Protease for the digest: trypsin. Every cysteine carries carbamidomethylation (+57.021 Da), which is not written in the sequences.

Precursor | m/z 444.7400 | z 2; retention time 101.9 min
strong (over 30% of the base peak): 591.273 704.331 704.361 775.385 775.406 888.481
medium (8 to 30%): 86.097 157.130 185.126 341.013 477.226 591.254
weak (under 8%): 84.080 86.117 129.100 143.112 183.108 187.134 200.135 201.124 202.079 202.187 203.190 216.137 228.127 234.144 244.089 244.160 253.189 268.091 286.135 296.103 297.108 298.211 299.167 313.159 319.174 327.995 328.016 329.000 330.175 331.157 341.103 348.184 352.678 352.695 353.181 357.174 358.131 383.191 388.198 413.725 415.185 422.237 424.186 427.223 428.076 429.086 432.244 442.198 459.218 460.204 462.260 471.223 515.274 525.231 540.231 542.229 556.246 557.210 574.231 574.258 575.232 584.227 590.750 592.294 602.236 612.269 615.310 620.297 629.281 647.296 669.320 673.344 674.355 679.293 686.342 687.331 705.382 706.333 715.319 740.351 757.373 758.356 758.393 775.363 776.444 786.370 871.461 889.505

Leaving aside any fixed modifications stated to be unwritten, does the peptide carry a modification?
Nope.

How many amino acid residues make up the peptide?
8 residues long.

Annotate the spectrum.
y2	234.144
y3	348.184
y4	477.226
y5	591.273
y6	704.361
y6 2+	352.678
y7	775.385
y7 2+	388.198
b2	185.126
b3	298.211
y1-H2O	129.100
y2-H2O	216.137
y3-H2O	330.175
y3-NH3	331.157
y4-H2O	459.218
y4-NH3	460.204
y5-NH3	574.231
y6-H2O	686.342
y6-NH3	687.331
y7-H2O	757.373
y7-NH3	758.356
a2	157.130
internal NS	202.079
internal NE	244.089
internal ALN	299.167
internal LNE	357.174
internal NEN	358.131
K-NH3 immonium	84.080
L/I immonium	86.097

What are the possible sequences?
LALNENSK - 99%

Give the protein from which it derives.
L-seryl-tRNA(Sec) selenium transferase (selA, O26043, Helicobacter pylori), residues 152 to 159.